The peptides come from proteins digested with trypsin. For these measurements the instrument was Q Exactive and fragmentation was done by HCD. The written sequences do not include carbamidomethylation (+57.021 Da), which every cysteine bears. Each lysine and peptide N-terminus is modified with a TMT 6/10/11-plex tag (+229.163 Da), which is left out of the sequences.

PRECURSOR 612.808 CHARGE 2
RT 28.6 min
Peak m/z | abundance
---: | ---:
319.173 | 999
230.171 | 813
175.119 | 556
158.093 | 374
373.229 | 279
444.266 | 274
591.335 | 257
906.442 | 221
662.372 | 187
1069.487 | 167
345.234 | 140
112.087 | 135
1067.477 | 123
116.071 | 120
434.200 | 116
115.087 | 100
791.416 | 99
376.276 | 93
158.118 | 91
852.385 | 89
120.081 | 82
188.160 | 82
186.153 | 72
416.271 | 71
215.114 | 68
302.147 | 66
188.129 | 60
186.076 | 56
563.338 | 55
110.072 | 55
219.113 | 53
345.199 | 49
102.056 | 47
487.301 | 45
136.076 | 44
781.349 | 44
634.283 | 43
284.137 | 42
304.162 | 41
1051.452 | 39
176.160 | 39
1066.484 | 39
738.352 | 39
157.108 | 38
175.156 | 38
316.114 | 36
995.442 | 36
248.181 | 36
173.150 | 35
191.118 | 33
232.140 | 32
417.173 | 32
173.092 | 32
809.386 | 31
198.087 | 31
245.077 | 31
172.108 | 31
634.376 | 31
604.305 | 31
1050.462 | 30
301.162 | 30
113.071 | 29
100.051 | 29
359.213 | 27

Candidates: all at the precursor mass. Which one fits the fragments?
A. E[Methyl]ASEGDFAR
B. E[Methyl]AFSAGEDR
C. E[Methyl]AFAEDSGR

C; E[Methyl]AFAEDSGR. b and y ions with a match: 5 for A, 7 for B and 13 for C.

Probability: 90%
Fragment annotation: 175.119 [y1], 232.140 [y2], 319.173 [y3], 434.200 [y4], 634.283 [y6], 781.349 [y7], 852.385 [y8], 373.229 [b1], 444.266 [b2], 591.335 [b3], 662.372 [b4], 791.416 [b5], 906.442 [b6], 157.108 [y1-H2O], 158.093 [y1-NH3], 215.114 [y2-NH3], 301.162 [y3-H2O], 302.147 [y3-NH3], 417.173 [y4-NH3], 345.234 [a1], 416.271 [a2], 563.338 [a3], 634.376 [a4], 191.118 [internal-AF-CO], 219.113 [internal-AF], 245.077 [internal-ED], 316.114 [internal-AED], 102.056 [immonium E], 112.087 [immonium R-NH3], 120.081 [immonium F], 230.171 [tag ion]